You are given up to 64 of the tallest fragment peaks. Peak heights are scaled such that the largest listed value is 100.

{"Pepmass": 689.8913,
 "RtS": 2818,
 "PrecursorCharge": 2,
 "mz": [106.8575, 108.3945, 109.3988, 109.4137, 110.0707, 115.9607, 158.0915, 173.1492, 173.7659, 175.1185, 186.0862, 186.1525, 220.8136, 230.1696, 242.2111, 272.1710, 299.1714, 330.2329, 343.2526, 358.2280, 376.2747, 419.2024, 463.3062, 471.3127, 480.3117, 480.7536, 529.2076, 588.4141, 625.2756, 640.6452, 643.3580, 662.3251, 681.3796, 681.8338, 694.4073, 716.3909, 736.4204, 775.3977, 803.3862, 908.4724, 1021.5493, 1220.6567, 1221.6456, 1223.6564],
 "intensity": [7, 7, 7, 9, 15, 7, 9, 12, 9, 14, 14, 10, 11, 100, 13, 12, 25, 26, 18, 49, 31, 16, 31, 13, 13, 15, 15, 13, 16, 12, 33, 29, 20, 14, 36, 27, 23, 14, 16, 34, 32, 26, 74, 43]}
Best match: (tmt)-QLGDC(cam)ISK(tmt)
Confidence: 0.99
PTMs: a TMT 6/10/11-plex tag on the N-terminus, carbamidomethylation on C5 and a TMT 6/10/11-plex tag on K8 | Formula: C53[13C]8H105N13[15N]2O18S | Theoretical neutral mass: 1377.7692 Da | Mass error: -0.8 ppm | Share of listed intensity explained: 44% | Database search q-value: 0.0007 | Observed mass: 1377.768 Da | Order not shown by the fragments: G3-D4
Fragment assignments: {"intact tag": 230.1696, "a1": 330.2329, "b1": 358.2280, "y1": 376.2747, "y2": 463.3062, "b2": 471.3127, "b4": 643.3580, "p-NH3++": 681.3796, "y4": 736.4204, "a5": 775.3977, "b5": 803.3862, "y6": 908.4724, "y7": 1021.5493}

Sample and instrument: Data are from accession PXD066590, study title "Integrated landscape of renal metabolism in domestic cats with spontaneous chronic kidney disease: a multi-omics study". The origin of the sample is Felis catus. Sample conditions: material: kidney cortex. Protease used: trypsin. Note that the instrument was Orbitrap Fusion Lumos.